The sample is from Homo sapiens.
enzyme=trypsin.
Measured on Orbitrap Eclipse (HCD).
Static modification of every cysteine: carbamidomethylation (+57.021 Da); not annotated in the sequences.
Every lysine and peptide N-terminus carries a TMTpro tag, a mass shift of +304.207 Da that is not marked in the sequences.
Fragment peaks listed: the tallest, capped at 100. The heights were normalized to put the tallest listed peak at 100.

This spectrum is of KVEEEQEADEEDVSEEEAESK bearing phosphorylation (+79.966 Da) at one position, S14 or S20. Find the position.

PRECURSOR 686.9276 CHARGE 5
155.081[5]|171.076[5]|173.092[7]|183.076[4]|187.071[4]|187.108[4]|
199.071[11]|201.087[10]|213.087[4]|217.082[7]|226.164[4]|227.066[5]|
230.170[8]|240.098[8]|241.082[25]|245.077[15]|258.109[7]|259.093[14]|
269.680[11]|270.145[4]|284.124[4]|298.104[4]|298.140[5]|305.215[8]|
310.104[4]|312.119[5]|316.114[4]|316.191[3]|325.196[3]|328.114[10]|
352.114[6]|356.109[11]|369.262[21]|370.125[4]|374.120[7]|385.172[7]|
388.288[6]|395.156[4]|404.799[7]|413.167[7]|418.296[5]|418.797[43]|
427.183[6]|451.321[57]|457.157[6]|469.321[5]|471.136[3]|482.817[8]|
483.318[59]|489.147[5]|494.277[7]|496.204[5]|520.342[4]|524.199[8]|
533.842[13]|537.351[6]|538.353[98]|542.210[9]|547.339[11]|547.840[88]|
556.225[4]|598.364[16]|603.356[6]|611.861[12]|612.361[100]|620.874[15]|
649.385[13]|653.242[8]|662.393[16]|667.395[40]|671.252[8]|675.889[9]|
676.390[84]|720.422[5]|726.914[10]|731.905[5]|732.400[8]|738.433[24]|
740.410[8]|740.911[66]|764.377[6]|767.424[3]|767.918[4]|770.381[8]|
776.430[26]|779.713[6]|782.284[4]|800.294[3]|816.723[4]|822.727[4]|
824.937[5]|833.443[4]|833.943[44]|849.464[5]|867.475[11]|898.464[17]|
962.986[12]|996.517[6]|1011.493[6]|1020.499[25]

S14 is the modified position, so the peptide reads KVEEEQEADEEDVS[+79.9663]EEEAESK. It is S14, and not S20, that fits y2^2 at 269.680, y2 at 538.353 and y4 at 738.433.

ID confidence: confident, 99%
Peaks accounted for:
m/z 173.092: internal EA-28
m/z 183.076: internal EA-18
m/z 187.071: internal AD
m/z 199.071: internal ES-18
m/z 201.087: internal EA
m/z 217.082: internal ES
m/z 226.164: y1^2
m/z 227.066: internal DE-18
m/z 240.098: internal EQ-18
m/z 241.082: internal EE-18
m/z 245.077: internal DE
m/z 258.109: internal EQ
m/z 259.093: internal EE
m/z 269.680: y2^2
m/z 298.104: internal EAD-18
m/z 305.215: cleaved tag
m/z 316.114: internal EAD
m/z 325.196: y3-18^2
m/z 356.109: internal DEE-18
m/z 369.262: b1^2
m/z 374.120: internal DEE
m/z 418.797: b2^2
m/z 451.321: y1
m/z 483.318: b3^2
m/z 489.147: internal DEED
m/z 520.342: y2-18
m/z 538.353: y2
m/z 547.840: b4^2
m/z 603.356: b5-18^2
m/z 612.361: b5^2
m/z 649.385: y3-18
m/z 667.395: y3
m/z 676.390: b6^2
m/z 720.422: y4-18
m/z 731.905: b7-18^2
m/z 732.400: b7-17^2
m/z 738.433: y4
m/z 740.911: b7^2
m/z 767.424: b8-18^2
m/z 767.918: b8-17^2
m/z 776.430: b8^2
m/z 824.937: b9-18^2
m/z 833.943: b9^2
m/z 849.464: y5-18
m/z 867.475: y5
m/z 898.464: b10^2
m/z 962.986: b11^2
m/z 996.517: y6
m/z 1011.493: b12-18^2
m/z 1020.499: b12^2